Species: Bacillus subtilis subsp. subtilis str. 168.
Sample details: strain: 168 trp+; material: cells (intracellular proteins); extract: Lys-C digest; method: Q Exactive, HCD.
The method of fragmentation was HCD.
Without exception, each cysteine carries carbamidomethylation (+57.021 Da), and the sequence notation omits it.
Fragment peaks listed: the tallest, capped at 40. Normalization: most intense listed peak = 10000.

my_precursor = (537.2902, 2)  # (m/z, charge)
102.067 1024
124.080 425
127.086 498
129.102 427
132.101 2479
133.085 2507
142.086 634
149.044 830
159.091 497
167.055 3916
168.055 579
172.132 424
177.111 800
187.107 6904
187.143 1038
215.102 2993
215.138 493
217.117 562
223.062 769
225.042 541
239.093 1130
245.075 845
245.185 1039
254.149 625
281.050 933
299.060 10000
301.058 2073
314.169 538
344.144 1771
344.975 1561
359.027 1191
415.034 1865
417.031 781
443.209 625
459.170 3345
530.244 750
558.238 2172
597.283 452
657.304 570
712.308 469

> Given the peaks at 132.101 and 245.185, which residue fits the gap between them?
The observed gap, 113.084, agrees with the residue mass of leucine or isoleucine (L/I), 113.084.

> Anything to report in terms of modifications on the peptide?
No, none.

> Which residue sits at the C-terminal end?
The residue is leucine or isoleucine (L/I).

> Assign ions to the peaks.
132.101 = y1; 245.185 = y2; 215.102 = b2; 344.144 = b3; 459.170 = b4; 558.238 = b5; 657.304 = b6; 187.107 = a2; 530.244 = a5; 314.169 = int(DVV); 443.209 = int(VEDV)

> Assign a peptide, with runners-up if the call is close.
{"DVEDVVATIL": "firm"}

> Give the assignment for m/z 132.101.
m/z: 132.101 | Ion: y1 | Description: the last residue (L), charge 1+

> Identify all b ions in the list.
b2, b3, b4, b5 and b6.